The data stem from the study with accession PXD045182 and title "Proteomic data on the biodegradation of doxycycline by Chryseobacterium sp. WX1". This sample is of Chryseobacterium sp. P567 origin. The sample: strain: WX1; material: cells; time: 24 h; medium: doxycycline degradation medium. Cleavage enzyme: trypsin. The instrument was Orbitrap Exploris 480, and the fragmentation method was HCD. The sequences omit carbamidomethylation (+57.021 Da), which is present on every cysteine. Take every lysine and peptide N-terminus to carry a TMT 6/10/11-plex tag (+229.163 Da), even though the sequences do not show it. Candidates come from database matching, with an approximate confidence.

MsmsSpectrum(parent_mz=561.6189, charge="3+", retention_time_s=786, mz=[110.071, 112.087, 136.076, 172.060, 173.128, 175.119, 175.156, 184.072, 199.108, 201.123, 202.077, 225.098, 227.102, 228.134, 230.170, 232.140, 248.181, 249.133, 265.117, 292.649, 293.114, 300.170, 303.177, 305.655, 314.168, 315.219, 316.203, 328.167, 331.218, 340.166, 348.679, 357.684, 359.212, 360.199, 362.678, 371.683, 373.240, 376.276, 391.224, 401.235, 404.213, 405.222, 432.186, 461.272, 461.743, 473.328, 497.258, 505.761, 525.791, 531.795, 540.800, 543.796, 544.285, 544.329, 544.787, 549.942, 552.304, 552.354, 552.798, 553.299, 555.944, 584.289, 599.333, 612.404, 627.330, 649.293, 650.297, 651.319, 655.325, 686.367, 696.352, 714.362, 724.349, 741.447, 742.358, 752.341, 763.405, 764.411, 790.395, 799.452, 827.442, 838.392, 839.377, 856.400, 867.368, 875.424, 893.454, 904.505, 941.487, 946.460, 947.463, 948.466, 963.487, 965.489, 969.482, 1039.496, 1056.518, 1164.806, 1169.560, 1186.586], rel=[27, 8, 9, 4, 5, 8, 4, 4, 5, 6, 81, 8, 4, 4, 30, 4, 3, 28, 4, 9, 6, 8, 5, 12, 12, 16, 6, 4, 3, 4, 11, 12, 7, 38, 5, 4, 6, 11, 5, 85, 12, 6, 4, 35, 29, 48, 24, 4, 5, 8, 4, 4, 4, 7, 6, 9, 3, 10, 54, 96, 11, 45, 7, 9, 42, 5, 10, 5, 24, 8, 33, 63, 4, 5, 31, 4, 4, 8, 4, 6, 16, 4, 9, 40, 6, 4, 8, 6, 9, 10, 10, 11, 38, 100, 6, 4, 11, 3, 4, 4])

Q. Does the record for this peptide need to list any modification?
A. No, none.

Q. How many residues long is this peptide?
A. Number of residues: 15.

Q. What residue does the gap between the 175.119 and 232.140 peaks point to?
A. The distance between the peaks is 57.021, which fits the residue mass of glycine (G), 57.021.

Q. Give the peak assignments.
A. {"175.119": "y1", "232.140": "y2", "303.177": "y3", "360.199": "y4", "497.258": "y5", "249.133": "y5²⁺", "584.289": "y6", "292.649": "y6²⁺", "655.325": "y7", "328.167": "y7²⁺", "742.358": "y8", "371.683": "y8²⁺", "856.400": "y9", "969.482": "y10", "1056.518": "y11", "401.235": "b2", "627.330": "b4", "714.362": "b5", "827.442": "b6", "941.487": "b7", "1186.586": "b10", "724.349": "y8-H2O", "362.678": "y8-H2O²⁺", "838.392": "y9-H2O", "839.377": "y9-NH3", "1039.496": "y11-NH3", "696.352": "b5-H2O", "1169.560": "b10-NH3", "373.240": "a2", "599.333": "a4", "686.367": "a5", "799.452": "a6", "555.944": "p-NH3³⁺", "173.128": "SL-CO internal", "199.108": "PE-CO internal", "201.123": "SL internal", "225.098": "SH internal", "227.102": "PE internal", "228.134": "LN internal", "110.071": "immonium H", "112.087": "immonium R-NH3", "230.170": "intact tag"}

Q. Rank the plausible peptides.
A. GNPESLNSASHGAGR
Confidence: 99%
Runners-up: none close

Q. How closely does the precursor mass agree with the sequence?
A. Since the calculated m/z is 561.6184, the error works out to +0.8 ppm.

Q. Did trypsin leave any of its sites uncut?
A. None.